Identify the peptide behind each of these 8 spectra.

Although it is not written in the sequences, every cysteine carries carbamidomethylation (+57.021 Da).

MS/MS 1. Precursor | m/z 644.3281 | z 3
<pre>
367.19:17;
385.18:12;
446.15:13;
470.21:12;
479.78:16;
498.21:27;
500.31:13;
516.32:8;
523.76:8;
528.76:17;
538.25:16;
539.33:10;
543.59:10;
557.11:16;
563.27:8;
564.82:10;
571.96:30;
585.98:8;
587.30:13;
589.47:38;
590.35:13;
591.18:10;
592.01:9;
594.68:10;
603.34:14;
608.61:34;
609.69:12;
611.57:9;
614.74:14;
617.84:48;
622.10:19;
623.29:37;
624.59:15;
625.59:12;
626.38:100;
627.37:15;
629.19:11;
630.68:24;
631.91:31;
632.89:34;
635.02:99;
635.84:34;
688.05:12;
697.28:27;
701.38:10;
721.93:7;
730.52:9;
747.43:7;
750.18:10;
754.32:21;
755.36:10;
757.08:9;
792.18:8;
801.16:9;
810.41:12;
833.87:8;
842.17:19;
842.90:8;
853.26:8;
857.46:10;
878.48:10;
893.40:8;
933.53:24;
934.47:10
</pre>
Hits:
1) RPSVGEAGPM[Oxidation]GGDFPLVTK	fairly high, 90%
Modified residues: oxidation on M10 | Molecular formula: C84H135N23O27S | Theoretical neutral mass: 1929.9618 Da | Bonds covered: 6 of 18
Explained peaks:
<pre>
367.19:17 (none);
385.18:12 (none);
446.15:13 (none);
470.21:12 (none);
479.78:16 (none);
498.21:27 (none);
500.31:13 (none);
516.32:8 (none);
523.76:8 (none);
528.76:17 (none);
538.25:16 (none);
539.33:10 (none);
543.59:10 (none);
557.11:16 (none);
563.27:8 (none);
564.82:10 (none);
571.96:30 (none);
585.98:8 (none);
587.30:13 (none);
589.47:38 (y11++);
590.35:13 (none);
591.18:10 (none);
592.01:9 (none);
594.68:10 (none);
603.34:14 (none);
608.61:34 (none);
609.69:12 (none);
611.57:9 (none);
614.74:14 (none);
617.84:48 (y12++);
622.10:19 (none);
623.29:37 (none);
624.59:15 (none);
625.59:12 (none);
626.38:100 (b6);
627.37:15 (b6 13C);
629.19:11 (none);
630.68:24 (none);
631.91:31 (none);
632.89:34 (none);
635.02:99 (none);
635.84:34 (none);
688.05:12 (b14++);
697.28:27 (b7);
701.38:10 (none);
721.93:7 (none);
730.52:9 (none);
747.43:7 (none);
750.18:10 (none);
754.32:21 (b8);
755.36:10 (b8 13C);
757.08:9 (none);
792.18:8 (none);
801.16:9 (none);
810.41:12 (none);
833.87:8 (none);
842.17:19 (none);
842.90:8 (none);
853.26:8 (none);
857.46:10 (none);
878.48:10 (none);
893.40:8 (b18++);
933.53:24 (y9);
934.47:10 (y9 13C)
</pre>

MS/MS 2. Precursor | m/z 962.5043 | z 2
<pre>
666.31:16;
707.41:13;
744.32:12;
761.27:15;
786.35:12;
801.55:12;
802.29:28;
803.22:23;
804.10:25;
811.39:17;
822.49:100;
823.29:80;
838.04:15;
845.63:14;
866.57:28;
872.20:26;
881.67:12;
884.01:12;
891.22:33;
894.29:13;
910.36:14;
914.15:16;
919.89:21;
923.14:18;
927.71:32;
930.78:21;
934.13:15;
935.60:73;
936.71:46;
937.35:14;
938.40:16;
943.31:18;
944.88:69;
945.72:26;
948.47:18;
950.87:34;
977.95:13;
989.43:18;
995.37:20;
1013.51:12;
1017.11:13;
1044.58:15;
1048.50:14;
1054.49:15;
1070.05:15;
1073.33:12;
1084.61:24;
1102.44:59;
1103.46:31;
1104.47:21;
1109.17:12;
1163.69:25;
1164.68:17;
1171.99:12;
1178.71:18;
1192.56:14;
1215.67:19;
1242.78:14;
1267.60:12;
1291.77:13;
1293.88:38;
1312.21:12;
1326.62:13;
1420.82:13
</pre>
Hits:
1) GIFWQEDIIPFFQGVK	fairly high, 90%
Modified residues: none | Molecular formula: C95H134N20O23 | Theoretical neutral mass: 1922.9931 Da | Bonds covered: 7 of 15
Explained peaks:
<pre>
666.31:16 (none);
707.41:13 (y6-H2O);
744.32:12 (b6-NH3);
761.27:15 (b6);
786.35:12 (none);
801.55:12 (none);
802.29:28 (none);
803.22:23 (none);
804.10:25 (y13++);
811.39:17 (none);
822.49:100 (y7);
823.29:80 (none);
838.04:15 (none);
845.63:14 (none);
866.57:28 (none);
872.20:26 (none);
881.67:12 (none);
884.01:12 (none);
891.22:33 (none);
894.29:13 (none);
910.36:14 (none);
914.15:16 (none);
919.89:21 (none);
923.14:18 (none);
927.71:32 (none);
930.78:21 (none);
934.13:15 (y15++);
935.60:73 (y8);
936.71:46 (y8 13C);
937.35:14 (none);
938.40:16 (none);
943.31:18 (none);
944.88:69 (none);
945.72:26 (none);
948.47:18 (none);
950.87:34 (none);
977.95:13 (none);
989.43:18 (b8);
995.37:20 (none);
1013.51:12 (none);
1017.11:13 (none);
1044.58:15 (none);
1048.50:14 (y9);
1054.49:15 (none);
1070.05:15 (none);
1073.33:12 (none);
1084.61:24 (b9-H2O);
1102.44:59 (b9);
1103.46:31 (b9 13C);
1104.47:21 (none);
1109.17:12 (none);
1163.69:25 (y10);
1164.68:17 (y10 13C);
1171.99:12 (none);
1178.71:18 (none);
1192.56:14 (none);
1215.67:19 (none);
1242.78:14 (none);
1267.60:12 (none);
1291.77:13 (none);
1293.88:38 (none);
1312.21:12 (none);
1326.62:13 (none);
1420.82:13 (y12)
</pre>

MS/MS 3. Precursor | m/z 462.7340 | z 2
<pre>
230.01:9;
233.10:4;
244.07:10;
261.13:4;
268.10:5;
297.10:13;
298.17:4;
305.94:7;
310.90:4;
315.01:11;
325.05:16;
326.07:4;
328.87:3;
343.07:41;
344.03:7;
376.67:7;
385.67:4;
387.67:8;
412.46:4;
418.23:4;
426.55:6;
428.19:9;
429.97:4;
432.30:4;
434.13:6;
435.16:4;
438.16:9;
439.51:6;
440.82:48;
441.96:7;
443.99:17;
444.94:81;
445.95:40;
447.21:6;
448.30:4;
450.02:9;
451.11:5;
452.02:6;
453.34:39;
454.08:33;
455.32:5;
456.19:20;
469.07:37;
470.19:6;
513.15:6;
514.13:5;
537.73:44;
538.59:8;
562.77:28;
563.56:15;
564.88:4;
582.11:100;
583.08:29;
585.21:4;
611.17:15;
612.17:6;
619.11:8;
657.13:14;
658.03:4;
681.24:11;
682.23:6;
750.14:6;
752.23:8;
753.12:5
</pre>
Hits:
1) GDAVIYMR	high, 99%
Modified residues: none | Molecular formula: C40H65N11O12S | Theoretical neutral mass: 923.4535 Da | Bonds covered: 4 of 7
Explained peaks:
<pre>
230.01:9 (none);
233.10:4 (none);
244.07:10 (b3);
261.13:4 (none);
268.10:5 (none);
297.10:13 (none);
298.17:4 (none);
305.94:7 (none);
310.90:4 (none);
315.01:11 (none);
325.05:16 (b4-H2O);
326.07:4 (none);
328.87:3 (none);
343.07:41 (b4);
344.03:7 (none);
376.67:7 (none);
385.67:4 (none);
387.67:8 (none);
412.46:4 (none);
418.23:4 (none);
426.55:6 (none);
428.19:9 (a5);
429.97:4 (none);
432.30:4 (none);
434.13:6 (none);
435.16:4 (none);
438.16:9 (b5-H2O);
439.51:6 (none);
440.82:48 (none);
441.96:7 (none);
443.99:17 (none);
444.94:81 (none);
445.95:40 (none);
447.21:6 (none);
448.30:4 (none);
450.02:9 (none);
451.11:5 (none);
452.02:6 (none);
453.34:39 (prec-H2O++);
454.08:33 (none);
455.32:5 (none);
456.19:20 (b5);
469.07:37 (y3);
470.19:6 (y3 13C);
513.15:6 (none);
514.13:5 (none);
537.73:44 (none);
538.59:8 (none);
562.77:28 (none);
563.56:15 (none);
564.88:4 (none);
582.11:100 (y4);
583.08:29 (y4 13C);
585.21:4 (none);
611.17:15 (none);
612.17:6 (none);
619.11:8 (none);
657.13:14 (none);
658.03:4 (none);
681.24:11 (y5);
682.23:6 (y5 13C);
750.14:6 (none);
752.23:8 (y6);
753.12:5 (y6 13C)
</pre>

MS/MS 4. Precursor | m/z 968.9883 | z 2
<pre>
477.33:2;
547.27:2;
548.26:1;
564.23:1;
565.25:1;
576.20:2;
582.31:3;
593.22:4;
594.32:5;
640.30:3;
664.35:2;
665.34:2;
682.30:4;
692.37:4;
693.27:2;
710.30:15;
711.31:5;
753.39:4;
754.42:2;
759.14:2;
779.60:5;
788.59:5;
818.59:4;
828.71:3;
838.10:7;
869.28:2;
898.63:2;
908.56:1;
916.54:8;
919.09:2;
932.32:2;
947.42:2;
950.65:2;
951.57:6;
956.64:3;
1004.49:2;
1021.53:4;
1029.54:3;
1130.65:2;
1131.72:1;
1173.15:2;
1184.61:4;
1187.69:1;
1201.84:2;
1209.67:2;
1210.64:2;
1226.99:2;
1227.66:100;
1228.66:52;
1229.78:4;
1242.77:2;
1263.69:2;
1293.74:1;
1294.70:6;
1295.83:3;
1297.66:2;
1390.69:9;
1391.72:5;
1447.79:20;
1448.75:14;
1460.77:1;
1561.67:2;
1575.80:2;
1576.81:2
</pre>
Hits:
1) FDVQGYPTLYLYTATGK	high, 99%
Modified residues: none | Molecular formula: C92H133N19O27 | Theoretical neutral mass: 1935.9618 Da | Bonds covered: 9 of 16
Explained peaks:
<pre>
477.33:2 (none);
547.27:2 (none);
548.26:1 (none);
564.23:1 (none);
565.25:1 (none);
576.20:2 (none);
582.31:3 (none);
593.22:4 (none);
594.32:5 (none);
640.30:3 (y6);
664.35:2 (none);
665.34:2 (none);
682.30:4 (a6);
692.37:4 (b6-H2O);
693.27:2 (none);
710.30:15 (b6);
711.31:5 (b6 13C);
753.39:4 (y7);
754.42:2 (y7 13C);
759.14:2 (none);
779.60:5 (none);
788.59:5 (y14++);
818.59:4 (none);
828.71:3 (none);
838.10:7 (y15++);
869.28:2 (none);
898.63:2 (none);
908.56:1 (none);
916.54:8 (y8);
919.09:2 (none);
932.32:2 (none);
947.42:2 (none);
950.65:2 (none);
951.57:6 (none);
956.64:3 (none);
1004.49:2 (b9-NH3);
1021.53:4 (b9);
1029.54:3 (y9);
1130.65:2 (none);
1131.72:1 (none);
1173.15:2 (none);
1184.61:4 (b10);
1187.69:1 (none);
1201.84:2 (none);
1209.67:2 (none);
1210.64:2 (none);
1226.99:2 (none);
1227.66:100 (y11);
1228.66:52 (y11 13C);
1229.78:4 (none);
1242.77:2 (none);
1263.69:2 (none);
1293.74:1 (none);
1294.70:6 (none);
1295.83:3 (none);
1297.66:2 (b11);
1390.69:9 (y12);
1391.72:5 (y12 13C);
1447.79:20 (y13);
1448.75:14 (y13 13C);
1460.77:1 (none);
1561.67:2 (none);
1575.80:2 (none);
1576.81:2 (none)
</pre>

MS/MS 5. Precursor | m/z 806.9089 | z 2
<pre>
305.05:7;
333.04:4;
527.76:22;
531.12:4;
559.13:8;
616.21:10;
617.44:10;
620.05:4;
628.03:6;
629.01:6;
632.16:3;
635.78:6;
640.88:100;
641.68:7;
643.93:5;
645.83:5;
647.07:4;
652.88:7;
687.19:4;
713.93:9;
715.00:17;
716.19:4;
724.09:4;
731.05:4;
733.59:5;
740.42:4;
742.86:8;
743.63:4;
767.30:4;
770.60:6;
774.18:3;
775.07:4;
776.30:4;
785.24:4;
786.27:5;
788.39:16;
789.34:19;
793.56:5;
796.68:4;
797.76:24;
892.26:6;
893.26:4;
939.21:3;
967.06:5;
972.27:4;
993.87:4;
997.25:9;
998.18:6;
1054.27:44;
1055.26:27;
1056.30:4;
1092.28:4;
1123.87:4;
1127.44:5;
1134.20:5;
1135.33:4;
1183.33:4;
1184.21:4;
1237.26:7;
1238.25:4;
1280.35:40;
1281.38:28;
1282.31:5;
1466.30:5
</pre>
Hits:
1) AGGFPEPEIVHFNAK	high, 99%
Modified residues: none | Molecular formula: C75H109N19O21 | Theoretical neutral mass: 1611.8045 Da | Bonds covered: 9 of 14
Explained peaks:
<pre>
305.05:7 (a4);
333.04:4 (b4);
527.76:22 (y9++);
531.12:4 (a6);
559.13:8 (b6);
616.21:10 (y5);
617.44:10 (none);
620.05:4 (none);
628.03:6 (none);
629.01:6 (none);
632.16:3 (none);
635.78:6 (none);
640.88:100 (y11++);
641.68:7 (none);
643.93:5 (none);
645.83:5 (none);
647.07:4 (none);
652.88:7 (none);
687.19:4 (none);
713.93:9 (y12++);
715.00:17 (y6);
716.19:4 (y6 13C);
724.09:4 (none);
731.05:4 (none);
733.59:5 (none);
740.42:4 (none);
742.86:8 (y13++);
743.63:4 (none);
767.30:4 (none);
770.60:6 (none);
774.18:3 (none);
775.07:4 (none);
776.30:4 (none);
785.24:4 (b8);
786.27:5 (none);
788.39:16 (none);
789.34:19 (none);
793.56:5 (none);
796.68:4 (none);
797.76:24 (prec-H2O++);
892.26:6 (none);
893.26:4 (none);
939.21:3 (y8-H2O);
967.06:5 (none);
972.27:4 (none);
993.87:4 (none);
997.25:9 (b10);
998.18:6 (b10 13C);
1054.27:44 (y9);
1055.26:27 (y9 13C);
1056.30:4 (none);
1092.28:4 (none);
1123.87:4 (none);
1127.44:5 (none);
1134.20:5 (b11);
1135.33:4 (b11 13C);
1183.33:4 (y10);
1184.21:4 (none);
1237.26:7 (none);
1238.25:4 (none);
1280.35:40 (y11);
1281.38:28 (none);
1282.31:5 (none);
1466.30:5 (none)
</pre>

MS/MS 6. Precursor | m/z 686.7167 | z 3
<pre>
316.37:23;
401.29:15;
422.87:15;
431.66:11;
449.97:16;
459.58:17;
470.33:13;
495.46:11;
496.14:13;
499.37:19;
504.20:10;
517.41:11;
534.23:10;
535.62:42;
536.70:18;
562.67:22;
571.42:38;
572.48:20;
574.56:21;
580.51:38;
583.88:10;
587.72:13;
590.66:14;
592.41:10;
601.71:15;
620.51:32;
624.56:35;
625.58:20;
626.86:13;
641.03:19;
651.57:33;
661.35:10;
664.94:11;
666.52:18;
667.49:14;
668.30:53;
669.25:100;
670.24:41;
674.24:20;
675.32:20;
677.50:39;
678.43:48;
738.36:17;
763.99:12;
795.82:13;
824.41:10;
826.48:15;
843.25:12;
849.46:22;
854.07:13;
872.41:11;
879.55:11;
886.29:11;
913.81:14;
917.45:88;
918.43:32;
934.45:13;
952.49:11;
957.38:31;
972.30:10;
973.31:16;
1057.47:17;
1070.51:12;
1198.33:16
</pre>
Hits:
1) MTILNAISLLAPVMGADVTK	fairly high, 90%
Modified residues: none | Molecular formula: C91H160N22O27S2 | Theoretical neutral mass: 2057.1265 Da | Bonds covered: 6 of 19
Explained peaks:
<pre>
316.37:23 (none);
401.29:15 (none);
422.87:15 (none);
431.66:11 (none);
449.97:16 (none);
459.58:17 (none);
470.33:13 (none);
495.46:11 (none);
496.14:13 (none);
499.37:19 (none);
504.20:10 (none);
517.41:11 (none);
534.23:10 (none);
535.62:42 (b10++);
536.70:18 (none);
562.67:22 (none);
571.42:38 (b11++);
572.48:20 (none);
574.56:21 (none);
580.51:38 (none);
583.88:10 (none);
587.72:13 (none);
590.66:14 (none);
592.41:10 (none);
601.71:15 (none);
620.51:32 (none);
624.56:35 (none);
625.58:20 (none);
626.86:13 (none);
641.03:19 (none);
651.57:33 (y13++);
661.35:10 (none);
664.94:11 (none);
666.52:18 (none);
667.49:14 (none);
668.30:53 (none);
669.25:100 (b13++);
670.24:41 (none);
674.24:20 (none);
675.32:20 (none);
677.50:39 (none);
678.43:48 (none);
738.36:17 (none);
763.99:12 (none);
795.82:13 (none);
824.41:10 (none);
826.48:15 (b8-H2O);
843.25:12 (none);
849.46:22 (none);
854.07:13 (none);
872.41:11 (none);
879.55:11 (none);
886.29:11 (none);
913.81:14 (y18++);
917.45:88 (y9);
918.43:32 (y9 13C);
934.45:13 (none);
952.49:11 (none);
957.38:31 (b9);
972.30:10 (none);
973.31:16 (none);
1057.47:17 (none);
1070.51:12 (b10);
1198.33:16 (none)
</pre>

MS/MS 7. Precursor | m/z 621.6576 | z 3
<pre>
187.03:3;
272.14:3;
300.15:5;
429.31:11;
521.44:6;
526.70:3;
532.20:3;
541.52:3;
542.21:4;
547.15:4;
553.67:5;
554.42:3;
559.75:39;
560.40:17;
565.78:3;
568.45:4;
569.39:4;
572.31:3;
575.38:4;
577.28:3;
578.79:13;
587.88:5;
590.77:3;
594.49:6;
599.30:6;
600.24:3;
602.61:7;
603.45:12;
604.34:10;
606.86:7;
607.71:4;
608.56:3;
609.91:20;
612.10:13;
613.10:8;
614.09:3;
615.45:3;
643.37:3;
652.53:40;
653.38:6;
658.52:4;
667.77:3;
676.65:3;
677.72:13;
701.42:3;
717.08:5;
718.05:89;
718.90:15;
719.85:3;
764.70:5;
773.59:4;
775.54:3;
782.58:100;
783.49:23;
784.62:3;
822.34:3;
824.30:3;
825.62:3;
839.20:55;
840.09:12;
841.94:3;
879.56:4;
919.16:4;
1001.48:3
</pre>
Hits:
1) DALEMFDSVLGAKPELK	fairly high, 90%
Modified residues: none | Molecular formula: C83H135N19O27S | Theoretical neutral mass: 1861.9496 Da | Bonds covered: 6 of 16
Explained peaks:
<pre>
187.03:3 (b2);
272.14:3 (none);
300.15:5 (b3);
429.31:11 (b4);
521.44:6 (y10++);
526.70:3 (none);
532.20:3 (none);
541.52:3 (none);
542.21:4 (none);
547.15:4 (none);
553.67:5 (none);
554.42:3 (none);
559.75:39 (y15+++);
560.40:17 (b5);
565.78:3 (none);
568.45:4 (none);
569.39:4 (none);
572.31:3 (none);
575.38:4 (none);
577.28:3 (none);
578.79:13 (y11++);
587.88:5 (none);
590.77:3 (none);
594.49:6 (none);
599.30:6 (none);
600.24:3 (none);
602.61:7 (none);
603.45:12 (none);
604.34:10 (none);
606.86:7 (none);
607.71:4 (none);
608.56:3 (none);
609.91:20 (none);
612.10:13 (none);
613.10:8 (none);
614.09:3 (none);
615.45:3 (none);
643.37:3 (none);
652.53:40 (y12++);
653.38:6 (none);
658.52:4 (none);
667.77:3 (none);
676.65:3 (none);
677.72:13 (none);
701.42:3 (none);
717.08:5 (none);
718.05:89 (y13++);
718.90:15 (none);
719.85:3 (none);
764.70:5 (none);
773.59:4 (none);
775.54:3 (none);
782.58:100 (y14++);
783.49:23 (none);
784.62:3 (none);
822.34:3 (b7);
824.30:3 (none);
825.62:3 (none);
839.20:55 (y15++);
840.09:12 (none);
841.94:3 (none);
879.56:4 (none);
919.16:4 (none);
1001.48:3 (none)
</pre>

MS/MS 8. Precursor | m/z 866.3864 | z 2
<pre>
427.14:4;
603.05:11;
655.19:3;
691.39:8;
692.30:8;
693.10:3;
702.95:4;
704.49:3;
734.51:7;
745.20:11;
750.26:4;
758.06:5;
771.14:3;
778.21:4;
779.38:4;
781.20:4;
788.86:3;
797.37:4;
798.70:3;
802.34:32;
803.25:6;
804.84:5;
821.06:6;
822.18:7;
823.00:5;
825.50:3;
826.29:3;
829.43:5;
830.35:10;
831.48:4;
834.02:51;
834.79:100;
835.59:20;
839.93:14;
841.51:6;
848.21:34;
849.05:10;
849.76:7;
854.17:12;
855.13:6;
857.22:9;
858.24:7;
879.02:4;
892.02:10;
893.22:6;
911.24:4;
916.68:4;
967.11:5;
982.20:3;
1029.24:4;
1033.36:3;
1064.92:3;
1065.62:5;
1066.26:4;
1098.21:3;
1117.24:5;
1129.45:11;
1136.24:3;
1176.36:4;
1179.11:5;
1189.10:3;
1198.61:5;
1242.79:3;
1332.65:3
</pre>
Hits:
1) [Acetyl]-AELAEM[Oxidation]HAAM[Oxidation]PTTER	high, 99%
Modified residues: acetylation on the N-terminus, oxidation on M6 and oxidation on M10 | Molecular formula: C70H114N20O27S2 | Theoretical neutral mass: 1730.7604 Da | Bonds covered: 8 of 14
Explained peaks:
<pre>
427.14:4 (b4);
603.05:11 (y5);
655.19:3 (none);
691.39:8 (none);
692.30:8 (none);
693.10:3 (none);
702.95:4 (b6);
704.49:3 (none);
734.51:7 (none);
745.20:11 (y13++);
750.26:4 (y6);
758.06:5 (none);
771.14:3 (none);
778.21:4 (none);
779.38:4 (none);
781.20:4 (none);
788.86:3 (none);
797.37:4 (none);
798.70:3 (none);
802.34:32 (none);
803.25:6 (none);
804.84:5 (none);
821.06:6 (y7);
822.18:7 (b7-H2O);
823.00:5 (none);
825.50:3 (none);
826.29:3 (none);
829.43:5 (none);
830.35:10 (none);
831.48:4 (none);
834.02:51 (none);
834.79:100 (none);
835.59:20 (none);
839.93:14 (b7);
841.51:6 (none);
848.21:34 (none);
849.05:10 (none);
849.76:7 (none);
854.17:12 (none);
855.13:6 (none);
857.22:9 (prec-H2O++);
858.24:7 (none);
879.02:4 (none);
892.02:10 (y8);
893.22:6 (none);
911.24:4 (b8);
916.68:4 (none);
967.11:5 (none);
982.20:3 (b9);
1029.24:4 (y9);
1033.36:3 (none);
1064.92:3 (none);
1065.62:5 (none);
1066.26:4 (none);
1098.21:3 (none);
1117.24:5 (none);
1129.45:11 (b10);
1136.24:3 (none);
1176.36:4 (y10);
1179.11:5 (none);
1189.10:3 (none);
1198.61:5 (none);
1242.79:3 (none);
1332.65:3 (none)
</pre>

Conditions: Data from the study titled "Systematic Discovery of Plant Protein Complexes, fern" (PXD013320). Source organism: Ceratopteris richardii. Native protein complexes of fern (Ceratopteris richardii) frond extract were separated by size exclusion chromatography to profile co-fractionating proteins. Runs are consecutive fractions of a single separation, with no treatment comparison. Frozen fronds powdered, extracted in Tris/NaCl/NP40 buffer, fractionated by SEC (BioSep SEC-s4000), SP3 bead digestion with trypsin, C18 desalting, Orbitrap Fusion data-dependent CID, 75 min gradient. Proteins were cut into peptides with trypsin. The instrument used was Orbitrap Fusion. MS2 resolution: low (0.5 m/z tolerance).